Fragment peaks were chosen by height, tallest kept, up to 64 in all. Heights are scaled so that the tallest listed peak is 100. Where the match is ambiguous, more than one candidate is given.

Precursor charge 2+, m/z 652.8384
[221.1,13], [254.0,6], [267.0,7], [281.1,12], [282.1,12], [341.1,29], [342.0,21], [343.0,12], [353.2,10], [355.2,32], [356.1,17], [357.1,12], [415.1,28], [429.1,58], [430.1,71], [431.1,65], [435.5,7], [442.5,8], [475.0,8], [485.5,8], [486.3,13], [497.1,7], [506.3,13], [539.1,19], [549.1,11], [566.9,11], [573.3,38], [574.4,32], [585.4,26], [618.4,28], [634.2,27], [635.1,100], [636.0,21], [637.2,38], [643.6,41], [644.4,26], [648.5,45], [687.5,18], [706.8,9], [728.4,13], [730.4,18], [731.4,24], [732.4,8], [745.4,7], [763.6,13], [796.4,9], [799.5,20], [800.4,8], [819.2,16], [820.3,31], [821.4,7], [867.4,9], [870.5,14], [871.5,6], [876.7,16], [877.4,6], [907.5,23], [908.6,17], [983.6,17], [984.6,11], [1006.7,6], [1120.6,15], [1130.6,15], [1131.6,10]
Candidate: [+27.9949]-RNVSGDAAALFR [moderate]
Observed mass: 1303.662 Da
Peak assignments:
281.1 → b2-H2O
282.1 → b2-NH3
435.5 → y3
485.5 → b4
506.3 → y4
643.6 → prec-H2O++
648.5 → y6
728.4 → b7
745.4 → y7-H2O
763.6 → y7
799.5 → b8
800.4 → b8 isotope
820.3 → y8
821.4 → y8 isotope
870.5 → b9
871.5 → b9 isotope
907.5 → y9
983.6 → b10
984.6 → b10 isotope
1006.7 → y10
1120.6 → y11
1130.6 → b11
1131.6 → b11 isotope

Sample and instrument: The biological source of the sample is Saccharomyces cerevisiae. Recorded for this sample: material: Snf2-GFP affinity purification; extract: GFP nanobody pull-down, in-gel trypsin digest. Digestion: trypsin. The measurements were made on Orbitrap Fusion. Low-resolution MS/MS; allow 0.5 m/z on fragment masses.